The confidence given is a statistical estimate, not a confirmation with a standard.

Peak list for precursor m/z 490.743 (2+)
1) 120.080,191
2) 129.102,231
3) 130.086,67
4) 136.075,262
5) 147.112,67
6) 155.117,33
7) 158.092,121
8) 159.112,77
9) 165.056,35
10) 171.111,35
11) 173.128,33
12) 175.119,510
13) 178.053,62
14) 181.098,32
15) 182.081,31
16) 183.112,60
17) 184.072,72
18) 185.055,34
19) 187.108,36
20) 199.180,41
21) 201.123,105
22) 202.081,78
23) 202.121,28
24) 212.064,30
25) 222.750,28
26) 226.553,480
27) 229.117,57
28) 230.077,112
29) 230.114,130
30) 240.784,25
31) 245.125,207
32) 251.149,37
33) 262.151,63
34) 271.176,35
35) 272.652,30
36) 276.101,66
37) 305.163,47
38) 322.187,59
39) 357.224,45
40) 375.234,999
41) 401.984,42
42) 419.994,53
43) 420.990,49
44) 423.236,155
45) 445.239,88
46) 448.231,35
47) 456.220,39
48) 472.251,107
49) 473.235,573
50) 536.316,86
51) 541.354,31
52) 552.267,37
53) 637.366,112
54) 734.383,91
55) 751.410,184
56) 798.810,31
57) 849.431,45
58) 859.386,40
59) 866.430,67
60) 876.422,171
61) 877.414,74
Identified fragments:
175.119	y1 +R
322.187	y2 +F
423.236	y3 +T
536.316	y4 +L
637.366	y5 +T
751.410	y6 +N
866.430	y7 +D
230.077	b2 +ND
158.092	y1-NH3
305.163	y2-NH3
734.383	y6-NH3
212.064	b2-H2O
202.081	a2
120.080	imm F
Candidates, best first: {"NDNTLTFR": "99%"}
Mods: none | Molecular formula: C41H65N13O15 | Intensity explained: 27% | Cleavages seen: 7 of 7 | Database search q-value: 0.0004 | Observed mass: 979.471 Da | Termini: one end was not made by the enzyme

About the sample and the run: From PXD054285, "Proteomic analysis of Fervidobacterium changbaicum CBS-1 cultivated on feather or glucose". organism=Fervidobacterium changbaicum. Sample details: strain: CBS-1; genome: CP026721. The proteins had been digested by trypsin. The instrument was Orbitrap Exploris 480.